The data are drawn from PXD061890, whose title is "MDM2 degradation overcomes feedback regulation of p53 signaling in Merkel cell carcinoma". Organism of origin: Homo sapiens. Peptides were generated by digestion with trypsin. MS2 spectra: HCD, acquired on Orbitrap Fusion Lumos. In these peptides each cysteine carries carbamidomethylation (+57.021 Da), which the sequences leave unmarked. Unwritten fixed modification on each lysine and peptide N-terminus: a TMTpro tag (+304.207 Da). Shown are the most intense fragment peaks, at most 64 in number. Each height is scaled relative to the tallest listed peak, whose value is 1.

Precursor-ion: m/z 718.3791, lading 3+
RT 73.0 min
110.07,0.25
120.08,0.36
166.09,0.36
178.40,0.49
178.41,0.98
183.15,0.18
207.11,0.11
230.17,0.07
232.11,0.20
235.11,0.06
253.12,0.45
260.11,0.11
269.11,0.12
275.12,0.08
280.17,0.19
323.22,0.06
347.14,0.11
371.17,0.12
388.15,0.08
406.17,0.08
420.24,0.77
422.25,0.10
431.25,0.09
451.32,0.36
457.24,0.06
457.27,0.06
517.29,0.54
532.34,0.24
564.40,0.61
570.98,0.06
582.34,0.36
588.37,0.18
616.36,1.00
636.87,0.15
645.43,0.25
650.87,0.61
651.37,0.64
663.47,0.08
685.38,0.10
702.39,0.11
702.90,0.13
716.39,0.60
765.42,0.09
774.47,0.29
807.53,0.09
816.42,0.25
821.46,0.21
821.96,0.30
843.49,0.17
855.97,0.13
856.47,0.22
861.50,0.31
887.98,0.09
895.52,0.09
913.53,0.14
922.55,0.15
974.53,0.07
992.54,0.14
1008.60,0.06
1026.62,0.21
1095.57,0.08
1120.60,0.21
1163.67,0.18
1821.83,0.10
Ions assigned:
mz,ion
166.09,y1
253.12,y2
420.24,b1
517.29,b2
616.36,b3
913.53,b6
1026.62,b7
1163.67,b8
582.34,b8^2+
650.87,b9^2+
716.39,b10^2+
821.46,b12^2+
235.11,y2-H2O
895.52,b6-H2O
1008.60,b7-H2O
588.37,a3
232.11,CV-CO internal
260.11,CV internal
269.11,HM internal
275.12,HH internal
347.14,CVS internal
371.17,PIC internal
406.17,HHM internal
685.38,PLSIHH internal
110.07,immonium H
120.08,immonium F
651.37,b9^2+ 13C
821.96,b12^2+ 13C
Leading candidate: DPVPLSIHHMPICVSF - 99%
Mods: only the fixed ones
Monoisotopic mass: 2152.1134 Da
From protein: Exosome complex component RRP45 (EXOSC9, Q06265)
Position in protein: 181-196
Taxon: Homo sapiens
Observed mass: 2152.115 Da
Cleavage: one end was not made by the enzyme